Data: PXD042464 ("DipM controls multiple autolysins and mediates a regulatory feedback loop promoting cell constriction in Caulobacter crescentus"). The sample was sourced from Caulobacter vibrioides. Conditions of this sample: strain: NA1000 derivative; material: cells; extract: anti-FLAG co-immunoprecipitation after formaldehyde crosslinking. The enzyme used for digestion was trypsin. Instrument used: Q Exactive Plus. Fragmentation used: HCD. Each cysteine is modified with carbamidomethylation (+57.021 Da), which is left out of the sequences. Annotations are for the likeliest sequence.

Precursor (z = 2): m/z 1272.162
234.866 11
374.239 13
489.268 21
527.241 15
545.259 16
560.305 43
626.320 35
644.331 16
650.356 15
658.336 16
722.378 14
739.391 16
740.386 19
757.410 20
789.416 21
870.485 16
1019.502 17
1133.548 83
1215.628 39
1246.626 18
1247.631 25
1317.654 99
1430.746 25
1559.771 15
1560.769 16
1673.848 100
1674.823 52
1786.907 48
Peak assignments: {"y3 +NLK": 374.239, "y4 +D": 489.268, "y5 +A": 560.305, "y7 +TQ": 789.416, "y9 +TE": 1019.502, "y10 +N": 1133.548, "y11 +L": 1246.626, "y12 +A": 1317.654, "y13 +I": 1430.746, "y14 +E": 1559.771, "y15 +N": 1673.848, "y16 +I": 1786.907, "y22++": 1215.628, "b6": 644.331, "b7 +L": 757.410, "b8 +I": 870.485, "b6-H2O": 626.320, "b7-H2O": 739.391, "b7-NH3": 740.386, "y11 iso1": 1247.631, "y14 iso1": 1560.769}
Rank 1: IVDTNTLINEIALNTETQADNLK 99%
Elemental formula: C108H183N29O41
Explained intensity: 84%
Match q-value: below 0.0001
Protein's organism: Caulobacter vibrioides
Precursor neutral mass: 2542.309 Da
Residues the ladder does not order: V2-T6, T15-E16, T17-Q18, N21-K23